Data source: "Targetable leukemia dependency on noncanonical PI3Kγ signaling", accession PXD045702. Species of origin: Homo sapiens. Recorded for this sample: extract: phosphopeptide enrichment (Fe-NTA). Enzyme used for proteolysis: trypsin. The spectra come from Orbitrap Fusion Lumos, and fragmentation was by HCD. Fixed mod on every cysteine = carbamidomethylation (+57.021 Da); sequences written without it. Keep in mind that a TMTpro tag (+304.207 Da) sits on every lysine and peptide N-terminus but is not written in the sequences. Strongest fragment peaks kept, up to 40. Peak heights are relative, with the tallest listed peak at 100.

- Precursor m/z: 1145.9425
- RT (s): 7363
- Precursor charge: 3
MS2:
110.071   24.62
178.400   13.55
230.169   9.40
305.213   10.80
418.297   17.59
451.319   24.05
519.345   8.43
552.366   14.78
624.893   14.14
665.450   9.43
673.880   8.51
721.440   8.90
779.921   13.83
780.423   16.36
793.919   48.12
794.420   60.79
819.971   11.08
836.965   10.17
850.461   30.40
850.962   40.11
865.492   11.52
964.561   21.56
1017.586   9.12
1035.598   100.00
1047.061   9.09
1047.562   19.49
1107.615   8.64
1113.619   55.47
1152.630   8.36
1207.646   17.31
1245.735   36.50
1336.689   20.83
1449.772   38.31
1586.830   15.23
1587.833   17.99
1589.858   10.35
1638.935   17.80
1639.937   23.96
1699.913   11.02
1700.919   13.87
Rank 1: LTTTSGVQDELHLPLNS(+79.97)PLPGSELTK (0.99)
Chemical formula: C136[13C]14H250N33[15N]4O51P
Monoisotopic mass: 3434.8195 Da
Error: -4.0 ppm
Share of listed intensity explained: 80%
Bond coverage: 15 of 25
Protein's organism: Homo sapiens
Measured neutral mass: 3434.806 Da
Matched peaks: 110.07 is imm(H); 305.21 is whole tag; 418.30 is b1+; 451.32 is y1+; 519.35 is b2+; 552.37 is y2+; 665.45 is y3+; 721.44 is b4+; 793.92 is b12++; 794.42 is b12++ isotope; 819.97 is y13-H3PO4++; 850.46 is b13++; 850.96 is b13++ isotope; 865.49 is b6+; 964.56 is b7+; 1017.59 is y7-H2O+; 1035.60 is y7+; 1047.06 is b17-H3PO4++; 1047.56 is b17-H3PO4++ isotope; 1207.65 is b9+; 1245.74 is y9+; 1336.69 is b10+; 1449.77 is b11+; 1586.83 is b12+; 1587.83 is b12+ isotope; 1638.94 is y13-H3PO4+; 1639.94 is y13-H3PO4+ isotope; 1699.91 is b13+; 1700.92 is b13+ isotope